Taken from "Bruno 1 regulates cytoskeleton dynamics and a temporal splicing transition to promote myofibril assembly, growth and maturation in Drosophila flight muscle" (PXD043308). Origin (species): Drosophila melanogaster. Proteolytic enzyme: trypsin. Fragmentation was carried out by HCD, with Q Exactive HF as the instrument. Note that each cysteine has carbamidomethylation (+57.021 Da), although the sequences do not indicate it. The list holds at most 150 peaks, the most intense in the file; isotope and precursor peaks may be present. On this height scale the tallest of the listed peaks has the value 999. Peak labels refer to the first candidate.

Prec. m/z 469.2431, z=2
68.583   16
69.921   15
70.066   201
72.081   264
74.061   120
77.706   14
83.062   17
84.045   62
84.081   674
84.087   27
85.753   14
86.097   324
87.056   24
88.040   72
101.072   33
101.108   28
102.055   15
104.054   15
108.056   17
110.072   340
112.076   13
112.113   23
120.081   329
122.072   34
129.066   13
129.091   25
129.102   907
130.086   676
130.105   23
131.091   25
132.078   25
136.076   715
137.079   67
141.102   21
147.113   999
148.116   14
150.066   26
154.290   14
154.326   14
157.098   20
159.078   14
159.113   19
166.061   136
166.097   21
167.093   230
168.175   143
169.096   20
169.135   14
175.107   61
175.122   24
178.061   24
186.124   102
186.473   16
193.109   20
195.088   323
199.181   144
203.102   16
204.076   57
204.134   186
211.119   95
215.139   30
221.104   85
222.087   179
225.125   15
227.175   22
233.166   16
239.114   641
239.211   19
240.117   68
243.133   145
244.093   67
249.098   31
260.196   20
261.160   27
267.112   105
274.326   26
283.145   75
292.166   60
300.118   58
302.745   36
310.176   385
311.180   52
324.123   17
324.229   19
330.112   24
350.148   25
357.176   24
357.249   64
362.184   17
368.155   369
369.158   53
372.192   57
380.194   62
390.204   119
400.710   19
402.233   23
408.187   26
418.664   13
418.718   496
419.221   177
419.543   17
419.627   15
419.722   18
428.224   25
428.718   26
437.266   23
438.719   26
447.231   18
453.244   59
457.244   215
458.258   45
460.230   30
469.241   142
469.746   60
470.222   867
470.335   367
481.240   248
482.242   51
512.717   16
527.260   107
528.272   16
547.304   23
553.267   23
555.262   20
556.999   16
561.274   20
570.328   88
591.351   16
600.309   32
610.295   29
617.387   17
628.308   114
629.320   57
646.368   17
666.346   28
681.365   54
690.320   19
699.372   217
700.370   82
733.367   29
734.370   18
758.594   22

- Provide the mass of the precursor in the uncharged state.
  The calculation (m/z − 1.00728) × 2 returns 936.472 Da.

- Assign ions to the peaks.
  74.061	a1
84.045	immonium E-H2O
84.081	immonium K-NH3
86.097	immonium L/I
101.108	immonium K
102.055	immonium E
110.072	immonium H
120.081	immonium F
129.102	y1-H2O
130.086	y1-NH3
130.105	y1-H2O isotope
131.091	y1-NH3 isotope
136.076	immonium Y
137.079	immonium Y isotope
147.113	y1
148.116	y1 isotope
211.119	a2
215.139	internal EI-CO
221.104	b2-H2O
225.125	internal EI-H2O
233.166	internal IF-CO
239.114	b2
240.117	b2 isotope
243.133	internal EI
261.160	internal IF
292.166	y2-H2O
310.176	y2
311.180	y2 isotope
350.148	b3-H2O
362.184	internal HEI-H2O
368.155	b3
369.158	b3 isotope
372.192	internal EIF-H2O
380.194	internal HEI
390.204	internal EIF
418.718	y6^2+
419.221	y6^2+ isotope
419.722	y6^2+ 2nd isotope
453.244	a4
457.244	y3
469.241	precursor^2+
469.746	precursor^2+ isotope
481.240	b4
482.242	b4 isotope
527.260	internal HEIF
553.267	internal EIFY
570.328	y4
600.309	a5
610.295	b5-H2O
628.308	b5
681.365	y5-H2O
699.372	y5
700.370	y5 isotope

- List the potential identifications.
  THEIFYK, confident, 99%

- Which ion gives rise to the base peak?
  m/z 147.113 represents y1, namely the last residue (K), charge 1+.